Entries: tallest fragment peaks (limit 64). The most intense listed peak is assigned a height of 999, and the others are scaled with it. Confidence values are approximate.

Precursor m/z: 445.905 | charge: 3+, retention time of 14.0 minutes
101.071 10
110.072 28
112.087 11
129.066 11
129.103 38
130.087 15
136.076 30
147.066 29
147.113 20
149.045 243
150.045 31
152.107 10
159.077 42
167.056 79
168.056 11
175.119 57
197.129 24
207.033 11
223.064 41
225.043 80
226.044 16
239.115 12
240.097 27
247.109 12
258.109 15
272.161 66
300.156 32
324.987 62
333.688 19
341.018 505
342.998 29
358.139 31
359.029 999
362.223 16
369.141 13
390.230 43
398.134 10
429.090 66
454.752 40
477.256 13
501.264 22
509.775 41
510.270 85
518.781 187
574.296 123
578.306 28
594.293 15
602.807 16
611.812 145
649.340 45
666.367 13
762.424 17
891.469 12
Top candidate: LE[Carbamidomethyl]QEIATYRR (fairly confident)
Molecular formula: C57H94N18O19
Theoretical neutral mass: 1334.6943 Da
Intensity explained: 25%
Cleavages seen: 6 of 9
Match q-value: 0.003
Ions assigned:
518.781 → y8²⁺
611.812 → y9²⁺
510.270 → y8-NH3²⁺
272.161 → a2
175.119 → y1
649.340 → y5-NH3
390.230 → y6²⁺
509.775 → y8-H2O²⁺
454.752 → y7²⁺
300.156 → b2
136.076 → imm Y
578.306 → y4-NH3
333.688 → y5²⁺
762.424 → y6-NH3
602.807 → y9-H2O²⁺
666.367 → y5
477.256 → y3-NH3
891.469 → y7-NH3
112.087 → imm R-NH3
101.071 → imm Q

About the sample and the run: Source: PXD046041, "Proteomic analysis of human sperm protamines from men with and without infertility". Taxonomy: Homo sapiens. Sample conditions: material: sperm; extract: acid-extracted protamines, gel bands of protamine 1 and 2. Proteins were subjected to digestion with trypsin. The mass spectrometer used for acquisition was Orbitrap Fusion Lumos.